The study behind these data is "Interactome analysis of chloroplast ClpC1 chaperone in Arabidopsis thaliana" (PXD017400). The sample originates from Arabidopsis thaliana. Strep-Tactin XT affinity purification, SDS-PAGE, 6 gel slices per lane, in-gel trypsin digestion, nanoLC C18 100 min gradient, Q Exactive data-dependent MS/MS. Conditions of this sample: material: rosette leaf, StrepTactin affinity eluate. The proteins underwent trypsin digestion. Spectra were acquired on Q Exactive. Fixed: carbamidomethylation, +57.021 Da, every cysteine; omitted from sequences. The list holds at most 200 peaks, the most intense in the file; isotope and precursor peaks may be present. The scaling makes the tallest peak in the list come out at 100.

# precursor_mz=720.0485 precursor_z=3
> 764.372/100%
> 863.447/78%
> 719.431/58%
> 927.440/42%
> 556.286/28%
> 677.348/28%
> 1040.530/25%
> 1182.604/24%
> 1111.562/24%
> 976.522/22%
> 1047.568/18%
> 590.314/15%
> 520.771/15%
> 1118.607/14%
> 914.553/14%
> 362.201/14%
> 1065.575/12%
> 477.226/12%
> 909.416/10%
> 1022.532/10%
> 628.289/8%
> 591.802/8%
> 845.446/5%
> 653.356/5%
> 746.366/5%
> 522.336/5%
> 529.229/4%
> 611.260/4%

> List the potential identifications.
VLDNGEIEGIAALVSSLDSAGK
Probability correct: 99%

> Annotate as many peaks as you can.
764.372 (y8) | 863.447 (y9) | 927.440 (b9) | 677.348 (y7) | 1040.530 (b10) | 1182.604 (b12) | 1111.562 (b11) | 976.522 (y10) | 1047.568 (y11) | 590.314 (y6) | 1118.607 (y12) | 362.201 (y4) | 477.226 (y5) | 909.416 (b9-H2O) | 1022.532 (b10-H2O) | 628.289 (b6) | 845.446 (y9-H2O) | 746.366 (y8-H2O) | 611.260 (b6-NH3)

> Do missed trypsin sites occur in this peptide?
None.

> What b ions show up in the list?
b6, b9, b10, b11 and b12.

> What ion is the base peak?
The identity of the m/z 764.372 peak is y8: the last 8 residues (SSLDSAGK), charge 1+.